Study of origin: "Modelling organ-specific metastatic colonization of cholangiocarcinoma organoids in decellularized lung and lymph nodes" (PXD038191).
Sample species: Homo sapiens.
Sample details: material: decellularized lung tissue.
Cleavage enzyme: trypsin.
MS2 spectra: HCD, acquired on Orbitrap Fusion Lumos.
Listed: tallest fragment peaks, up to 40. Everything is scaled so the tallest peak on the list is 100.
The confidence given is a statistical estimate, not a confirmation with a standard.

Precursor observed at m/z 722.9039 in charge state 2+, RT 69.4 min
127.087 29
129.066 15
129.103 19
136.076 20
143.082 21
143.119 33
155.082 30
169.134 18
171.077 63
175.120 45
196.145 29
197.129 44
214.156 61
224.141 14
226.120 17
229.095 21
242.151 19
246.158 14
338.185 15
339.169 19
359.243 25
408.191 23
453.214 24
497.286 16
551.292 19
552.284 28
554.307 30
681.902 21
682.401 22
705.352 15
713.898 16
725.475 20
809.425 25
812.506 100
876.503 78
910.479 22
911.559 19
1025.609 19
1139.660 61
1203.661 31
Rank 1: QINNVSAM(+15.99)LVLAR (90%)
Monoisotopic mass: 1443.7868 Da
Error: +4.5 ppm
Explained intensity: 51%
Bonds covered: 5 of 12
Source protein: EGF-containing fibulin-like extracellular matrix protein 2 (EFEMP2, O95967)
Organism: Homo sapiens
Measured neutral mass: 1443.793 Da
Annotation: {"175.120": "y_1", "214.156": "a_2", "224.141": "b_2-H2O", "242.151": "b_2", "246.158": "y_2", "338.185": "b_3-H2O", "339.169": "b_3-NH3", "359.243": "y_3", "453.214": "b_4-NH3", "551.292": "b_5-H2O", "552.284": "b_5-NH3", "713.898": "p-H2O²⁺", "725.475": "y_7-CH4SO", "812.506": "y_8-CH4SO", "876.503": "y_8", "1139.660": "y_11-CH4SO", "1203.661": "y_11"}